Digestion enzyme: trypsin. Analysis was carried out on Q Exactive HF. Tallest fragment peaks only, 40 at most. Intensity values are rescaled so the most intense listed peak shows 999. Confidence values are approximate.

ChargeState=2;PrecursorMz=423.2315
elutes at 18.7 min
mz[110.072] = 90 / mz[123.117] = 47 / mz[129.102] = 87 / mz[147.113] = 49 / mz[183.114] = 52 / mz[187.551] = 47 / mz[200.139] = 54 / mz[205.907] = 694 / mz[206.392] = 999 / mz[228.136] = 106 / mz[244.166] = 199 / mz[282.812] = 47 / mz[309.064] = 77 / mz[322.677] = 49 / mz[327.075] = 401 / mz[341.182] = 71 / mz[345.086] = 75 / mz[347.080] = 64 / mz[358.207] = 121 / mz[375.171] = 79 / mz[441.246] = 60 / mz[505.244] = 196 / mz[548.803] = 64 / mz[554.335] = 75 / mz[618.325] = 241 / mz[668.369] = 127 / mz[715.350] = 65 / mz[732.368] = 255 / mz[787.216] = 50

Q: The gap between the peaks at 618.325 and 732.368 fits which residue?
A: Observed 114.043, residue mass 114.043, matched to asparagine (N).

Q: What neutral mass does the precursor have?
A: 844.448 Da, found by subtracting 1.00728 from the m/z and multiplying the difference by 2.

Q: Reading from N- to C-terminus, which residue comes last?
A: K, lysine.

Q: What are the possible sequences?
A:
#1 INIM(+15.99)NPK (99%)

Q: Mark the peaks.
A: 129.10 is y1-H2O; 147.11 is y1; 200.14 is a2; 228.14 is b2; 244.17 is y2; 341.18 is y3-NH3; 358.21 is y3; 375.17 is internal NIM(+15.99); 441.25 is y4-CH4SO; 505.24 is y4; 618.33 is y5; 668.37 is y6-CH4SO; 715.35 is y6-NH3; 732.37 is y6

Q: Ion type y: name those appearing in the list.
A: y1, y2, y3, y4, y5 and y6.

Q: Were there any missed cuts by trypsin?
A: None present.